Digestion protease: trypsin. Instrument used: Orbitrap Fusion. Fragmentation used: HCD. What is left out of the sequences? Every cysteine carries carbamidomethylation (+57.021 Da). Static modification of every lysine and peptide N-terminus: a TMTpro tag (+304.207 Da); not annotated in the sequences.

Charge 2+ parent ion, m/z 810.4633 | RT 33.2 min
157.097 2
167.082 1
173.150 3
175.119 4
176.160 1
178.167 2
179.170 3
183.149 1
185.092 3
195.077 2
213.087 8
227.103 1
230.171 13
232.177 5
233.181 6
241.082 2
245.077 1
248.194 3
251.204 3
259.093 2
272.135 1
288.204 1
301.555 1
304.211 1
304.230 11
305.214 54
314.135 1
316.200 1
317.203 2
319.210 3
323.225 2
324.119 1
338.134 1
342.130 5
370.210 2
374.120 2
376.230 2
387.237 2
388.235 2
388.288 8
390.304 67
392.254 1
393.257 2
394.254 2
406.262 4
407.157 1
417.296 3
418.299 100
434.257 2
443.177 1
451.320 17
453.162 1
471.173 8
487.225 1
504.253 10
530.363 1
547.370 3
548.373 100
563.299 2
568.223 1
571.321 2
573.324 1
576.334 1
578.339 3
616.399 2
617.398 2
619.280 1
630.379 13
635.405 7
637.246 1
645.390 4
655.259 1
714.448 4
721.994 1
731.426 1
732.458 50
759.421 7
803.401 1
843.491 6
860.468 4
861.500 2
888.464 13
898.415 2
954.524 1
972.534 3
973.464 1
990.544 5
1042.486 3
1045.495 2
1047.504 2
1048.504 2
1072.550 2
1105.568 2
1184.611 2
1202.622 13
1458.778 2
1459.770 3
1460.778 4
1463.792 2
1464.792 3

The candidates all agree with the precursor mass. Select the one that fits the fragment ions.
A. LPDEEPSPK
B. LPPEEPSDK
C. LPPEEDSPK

Which one? A, LPDEEPSPK. Series b and y, matched ions: 13 for A, 4 for B and 7 for C.

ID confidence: 99%
Annotated peaks: 451.320 = y1 +K, 548.373 = y2 +P, 635.405 = y3 +S, 732.458 = y4 +P, 861.500 = y5 +E, 990.544 = y6 +E, 1105.568 = y7 +D, 1202.622 = y8 +P, 418.299 = b1 +L, 630.379 = b3 +PD, 759.421 = b4 +E, 888.464 = b5 +E, 1072.550 = b7 +PS, 530.363 = y2-18, 617.398 = y3-18, 714.448 = y4-18, 843.491 = y5-18, 972.534 = y6-18, 1184.611 = y8-18, 390.304 = a1, 731.426 = a4, 860.468 = a5, 157.097 = int(PS-28), 167.082 = int(PS-18), 185.092 = int(PS), 213.087 = int(PD), 227.103 = int(EP), 241.082 = int(EE-18), 245.077 = int(DE), 259.093 = int(EE), 314.135 = int(EPS), 324.119 = int(PDE-18), 342.130 = int(PDE), 374.120 = int(DEE), 443.177 = int(EEPS), 471.173 = int(PDEE), 568.223 = int(PDEEP), 655.259 = int(PDEEPS), 305.214 = tag ion